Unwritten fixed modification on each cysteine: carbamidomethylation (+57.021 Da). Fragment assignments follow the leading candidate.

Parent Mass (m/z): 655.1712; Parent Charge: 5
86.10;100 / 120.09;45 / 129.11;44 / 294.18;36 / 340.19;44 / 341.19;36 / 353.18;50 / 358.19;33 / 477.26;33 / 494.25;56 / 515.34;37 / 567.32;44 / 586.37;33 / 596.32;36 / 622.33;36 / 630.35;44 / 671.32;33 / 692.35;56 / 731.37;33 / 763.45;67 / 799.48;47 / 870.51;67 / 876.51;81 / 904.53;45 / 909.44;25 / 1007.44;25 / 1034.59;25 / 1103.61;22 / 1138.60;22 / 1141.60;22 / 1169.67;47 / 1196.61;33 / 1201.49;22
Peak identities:
86.10: imm L/I
294.18: b3-H2O
340.19: internal LPE
515.34: y5
567.32: b6
586.37: y6
763.45: b8
799.48: y9
870.51: y10
876.51: b9
1141.60: y24-NH3²⁺
1169.67: y13
Match: TPLPSAPVLPELTAIPLTAYGPMAAAAAAAAVVR (possible)
Observed mass: 3270.820 Da

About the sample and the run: Sampled organism(s): Homo sapiens. Tryptic peptides from 4 µg cell lysate, injected onto 2 m monolithic silica C18 capillary column (100 µm i.d.), 8 h gradient at 500 nL/min, TripleTOF 5600. Sample conditions: material: induced pluripotent stem cells; strain: 32R1-P32. Digestion was done with trypsin. MS instrument: TripleTOF 5600.